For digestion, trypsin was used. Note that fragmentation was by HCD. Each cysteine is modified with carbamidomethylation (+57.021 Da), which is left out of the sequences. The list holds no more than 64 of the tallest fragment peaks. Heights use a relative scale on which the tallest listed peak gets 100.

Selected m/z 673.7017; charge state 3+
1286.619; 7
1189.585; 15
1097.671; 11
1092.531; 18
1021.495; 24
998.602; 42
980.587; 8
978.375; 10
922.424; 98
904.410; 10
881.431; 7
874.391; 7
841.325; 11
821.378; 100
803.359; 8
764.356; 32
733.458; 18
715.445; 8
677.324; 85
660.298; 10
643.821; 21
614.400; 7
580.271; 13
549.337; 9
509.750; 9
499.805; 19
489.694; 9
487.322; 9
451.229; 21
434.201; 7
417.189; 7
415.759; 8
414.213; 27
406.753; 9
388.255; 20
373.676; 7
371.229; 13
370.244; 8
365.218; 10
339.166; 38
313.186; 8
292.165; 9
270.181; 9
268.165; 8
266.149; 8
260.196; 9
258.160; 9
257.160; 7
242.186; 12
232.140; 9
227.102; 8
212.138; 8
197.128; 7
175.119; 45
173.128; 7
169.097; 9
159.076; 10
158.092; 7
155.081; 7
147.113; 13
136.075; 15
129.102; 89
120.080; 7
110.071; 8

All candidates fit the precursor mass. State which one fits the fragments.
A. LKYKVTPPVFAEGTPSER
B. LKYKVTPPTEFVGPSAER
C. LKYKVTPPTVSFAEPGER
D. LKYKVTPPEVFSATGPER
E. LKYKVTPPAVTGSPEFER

Final answer: E, LKYKVTPPAVTGSPEFER. Compare the matched b and y ions: 8 for A, 8 for B, 8 for C, 8 for D and 19 for E.

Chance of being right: 95%
Fragment annotation: [(120.080, "immonium F"), (136.075, "immonium Y"), (158.092, "y1-NH3"), (159.076, "int(TG)"), (169.097, "int(PA)"), (175.119, "y1"), (227.102, "int(PE)"), (242.186, "b2"), (266.149, "int(PPA)"), (268.165, "int(PAV)"), (292.165, "int(KY)"), (339.166, "y5^2"), (365.218, "int(PPAV)"), (373.676, "y6-H2O^2"), (406.753, "b7-H2O^2"), (415.759, "b7^2"), (434.201, "y3-NH3"), (451.229, "y3"), (499.805, "b9^2"), (549.337, "b10^2"), (580.271, "y4"), (614.400, "b5-H2O"), (643.821, "y12^2"), (660.298, "y5-NH3"), (677.324, "y5"), (715.445, "b6-H2O"), (733.458, "b6"), (764.356, "y6"), (821.378, "y7"), (904.410, "y8-H2O"), (922.424, "y8"), (980.587, "b9-H2O"), (998.602, "b9"), (1021.495, "y9"), (1092.531, "y10"), (1097.671, "b10"), (1189.585, "y11")]